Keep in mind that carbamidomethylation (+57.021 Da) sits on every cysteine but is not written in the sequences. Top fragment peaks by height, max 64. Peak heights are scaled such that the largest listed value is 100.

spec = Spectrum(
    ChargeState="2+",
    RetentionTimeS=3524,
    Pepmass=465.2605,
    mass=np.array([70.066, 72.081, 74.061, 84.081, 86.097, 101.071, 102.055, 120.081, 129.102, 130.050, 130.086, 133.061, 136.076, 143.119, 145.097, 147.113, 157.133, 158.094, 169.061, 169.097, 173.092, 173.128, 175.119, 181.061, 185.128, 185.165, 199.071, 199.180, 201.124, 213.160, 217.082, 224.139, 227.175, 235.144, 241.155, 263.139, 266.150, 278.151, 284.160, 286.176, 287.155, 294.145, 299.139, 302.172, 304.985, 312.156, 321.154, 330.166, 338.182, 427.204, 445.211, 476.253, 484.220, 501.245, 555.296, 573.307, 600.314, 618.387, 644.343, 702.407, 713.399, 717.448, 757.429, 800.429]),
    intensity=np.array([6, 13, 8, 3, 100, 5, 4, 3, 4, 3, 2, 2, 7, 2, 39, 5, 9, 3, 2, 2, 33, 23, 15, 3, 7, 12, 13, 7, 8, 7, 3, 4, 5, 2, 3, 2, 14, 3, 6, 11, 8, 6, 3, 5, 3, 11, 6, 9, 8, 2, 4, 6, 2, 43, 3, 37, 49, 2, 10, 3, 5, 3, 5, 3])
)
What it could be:
1. TALAPPTMK | confident
Formula: C41H72N10O12S | Precursor mass error: +1.4 ppm | Explained intensity: 49% | Backbone bonds with an ion: 6 of 8 | Neutral mass: 928.506 Da | Termini: one end was not made by the enzyme | Order taken from the database: T1-A2, P6-T7
Fragment ions: 70.07 P immonium, 74.06 a1, 84.08 K-NH3 immonium, 86.10 L/I immonium, 129.10 y1-H2O, 130.09 y1-NH3, 145.10 a2, 147.11 y1, 157.13 AL-CO internal, 169.10 AP internal, 173.09 b2, 185.13 AL internal, 266.15 APP internal, 278.15 y2, 286.18 b3, 287.16 y5++, 427.20 PPTM internal, 476.25 y4, 555.30 y5-H2O, 573.31 y5, 644.34 y6, 757.43 y7

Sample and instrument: The enzyme used for digestion was trypsin. Instrument: Q Exactive HF-X (fragmentation by HCD).